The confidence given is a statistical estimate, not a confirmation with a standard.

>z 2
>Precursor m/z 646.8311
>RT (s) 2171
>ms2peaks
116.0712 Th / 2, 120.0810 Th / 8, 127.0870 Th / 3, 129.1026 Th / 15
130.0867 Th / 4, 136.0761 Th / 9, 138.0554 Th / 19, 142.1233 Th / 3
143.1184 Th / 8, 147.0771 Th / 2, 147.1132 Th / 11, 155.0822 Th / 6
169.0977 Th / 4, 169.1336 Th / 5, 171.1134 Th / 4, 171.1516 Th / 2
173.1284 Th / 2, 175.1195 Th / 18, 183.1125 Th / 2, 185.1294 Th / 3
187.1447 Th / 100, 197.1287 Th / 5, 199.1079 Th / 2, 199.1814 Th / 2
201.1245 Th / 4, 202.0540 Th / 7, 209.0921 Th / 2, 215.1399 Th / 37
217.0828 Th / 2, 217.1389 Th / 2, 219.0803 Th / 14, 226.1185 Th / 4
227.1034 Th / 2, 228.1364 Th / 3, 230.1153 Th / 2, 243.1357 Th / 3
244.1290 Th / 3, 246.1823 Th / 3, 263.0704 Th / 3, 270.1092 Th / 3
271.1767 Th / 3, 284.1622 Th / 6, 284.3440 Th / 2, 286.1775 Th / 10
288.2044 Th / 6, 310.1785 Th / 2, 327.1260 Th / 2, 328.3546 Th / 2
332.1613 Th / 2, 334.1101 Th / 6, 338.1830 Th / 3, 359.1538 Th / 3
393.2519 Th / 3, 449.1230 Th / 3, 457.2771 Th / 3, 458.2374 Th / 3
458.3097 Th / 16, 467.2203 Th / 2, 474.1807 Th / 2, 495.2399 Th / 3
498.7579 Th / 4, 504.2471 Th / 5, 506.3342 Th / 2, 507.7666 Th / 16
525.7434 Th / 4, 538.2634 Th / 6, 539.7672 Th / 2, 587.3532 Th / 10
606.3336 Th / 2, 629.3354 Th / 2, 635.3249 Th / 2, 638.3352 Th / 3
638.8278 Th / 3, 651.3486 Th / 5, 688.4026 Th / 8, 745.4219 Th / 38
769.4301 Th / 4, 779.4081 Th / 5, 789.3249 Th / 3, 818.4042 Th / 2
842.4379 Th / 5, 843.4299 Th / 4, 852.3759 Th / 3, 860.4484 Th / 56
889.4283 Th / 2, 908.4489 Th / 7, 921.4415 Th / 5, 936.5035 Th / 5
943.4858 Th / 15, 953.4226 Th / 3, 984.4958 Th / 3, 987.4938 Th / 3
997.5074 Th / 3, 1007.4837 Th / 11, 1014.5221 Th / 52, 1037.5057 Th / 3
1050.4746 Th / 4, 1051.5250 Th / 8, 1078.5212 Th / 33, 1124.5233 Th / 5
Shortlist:
1. TIAM(+15.99)DGTEGLIR - confident
PTMs: oxidation on M4
Chemical formula: C53H93N15O20S
Precursor mass error: +2.7 ppm
Bond coverage: 9 of 11
Measured neutral mass: 1291.648 Da
Fragment annotation:
175.1195	y1
288.2044	y2
458.3097	y4
587.3532	y5
688.4026	y6
745.4219	y7
860.4484	y8
1007.4837	y9
504.2471	y9^2+
1078.5212	y10
539.7672	y10^2+
215.1399	b2
286.1775	b3
271.1767	y2-17
842.4379	y8-18
843.4299	y8-17
943.4858	y9-64
495.2399	y9-18^2+
1014.5221	y10-64
507.7666	y10-64^2+
197.1287	b2-18
187.1447	a2
143.1184	internal GL-28
171.1134	internal GL
185.1294	internal IA
219.0803	internal AM(+15.99)
263.0704	internal M(+15.99)D
334.1101	internal AM(+15.99)D

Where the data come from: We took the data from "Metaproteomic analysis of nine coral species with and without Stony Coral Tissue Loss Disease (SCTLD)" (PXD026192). Recorded for this sample: organism: Pseudodiploria strigosa; material: coral nubbin (tissue with skeleton). The proteins underwent trypsin digestion. Which instrument? Orbitrap Fusion Lumos.